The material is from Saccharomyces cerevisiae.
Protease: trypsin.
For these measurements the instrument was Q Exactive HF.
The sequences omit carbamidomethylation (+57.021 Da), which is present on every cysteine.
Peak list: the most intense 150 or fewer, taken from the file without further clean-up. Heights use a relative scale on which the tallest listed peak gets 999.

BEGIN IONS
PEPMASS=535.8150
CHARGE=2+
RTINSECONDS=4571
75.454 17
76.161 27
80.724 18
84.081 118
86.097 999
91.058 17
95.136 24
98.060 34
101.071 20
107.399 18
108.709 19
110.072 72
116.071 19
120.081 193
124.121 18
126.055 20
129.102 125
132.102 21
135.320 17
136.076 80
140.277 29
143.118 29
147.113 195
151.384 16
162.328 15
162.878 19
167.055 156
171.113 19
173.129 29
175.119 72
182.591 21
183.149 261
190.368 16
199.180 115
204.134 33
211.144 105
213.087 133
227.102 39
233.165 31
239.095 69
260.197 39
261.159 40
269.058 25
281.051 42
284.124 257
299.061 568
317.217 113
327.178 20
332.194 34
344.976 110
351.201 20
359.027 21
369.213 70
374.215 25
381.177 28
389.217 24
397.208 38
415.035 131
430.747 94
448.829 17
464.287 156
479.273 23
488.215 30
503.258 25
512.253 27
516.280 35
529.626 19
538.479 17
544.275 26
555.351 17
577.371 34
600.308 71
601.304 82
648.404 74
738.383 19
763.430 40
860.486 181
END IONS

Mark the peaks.
147.113 → y1 +K
260.197 → y2 +I
317.217 → y3 +G
464.287 → y4 +F
577.371 → y5 +L
648.404 → y6 +A
763.430 → y7 +D
860.486 → y8 +P
430.747 → y8++
479.273 → y9++ +P
211.144 → b2 +LP
129.102 → y1-H2O
183.149 → a2
143.118 → int. GI-CO
171.113 → int. GI
213.087 → int. PD
233.165 → int. LF-CO
261.159 → int. LF
284.124 → int. PDA
332.194 → int. ALF
381.177 → int. PPDA
389.217 → int. ALFG
397.208 → int. PDAL
544.275 → int. PDALF
84.081 → imm K-NH3
86.097 → imm L/I
120.081 → imm F

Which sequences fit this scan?
LPPDALFGIK, probability 0.99